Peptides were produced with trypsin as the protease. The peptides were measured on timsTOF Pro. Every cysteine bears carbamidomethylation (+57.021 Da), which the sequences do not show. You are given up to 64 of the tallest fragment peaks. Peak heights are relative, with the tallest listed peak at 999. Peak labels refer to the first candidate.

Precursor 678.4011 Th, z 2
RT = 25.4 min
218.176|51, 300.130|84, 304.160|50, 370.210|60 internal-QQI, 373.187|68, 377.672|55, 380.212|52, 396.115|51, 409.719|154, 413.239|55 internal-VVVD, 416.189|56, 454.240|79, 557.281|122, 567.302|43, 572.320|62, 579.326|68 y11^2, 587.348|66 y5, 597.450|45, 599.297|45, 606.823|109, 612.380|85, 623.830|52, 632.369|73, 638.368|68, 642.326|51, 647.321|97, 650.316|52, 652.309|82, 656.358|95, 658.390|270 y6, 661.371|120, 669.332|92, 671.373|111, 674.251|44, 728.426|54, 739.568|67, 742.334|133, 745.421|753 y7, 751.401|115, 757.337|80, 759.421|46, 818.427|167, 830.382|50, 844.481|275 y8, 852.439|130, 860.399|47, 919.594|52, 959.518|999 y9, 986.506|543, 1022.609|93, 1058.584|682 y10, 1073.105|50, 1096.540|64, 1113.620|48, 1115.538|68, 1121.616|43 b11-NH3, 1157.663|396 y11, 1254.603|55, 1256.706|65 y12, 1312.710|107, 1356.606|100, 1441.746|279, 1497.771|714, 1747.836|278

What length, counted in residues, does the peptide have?
Residue count: 13.

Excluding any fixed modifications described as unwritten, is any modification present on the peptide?
None to report.

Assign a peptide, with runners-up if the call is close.
VVVVDVSAQQIAK
Assignment confidence: 99%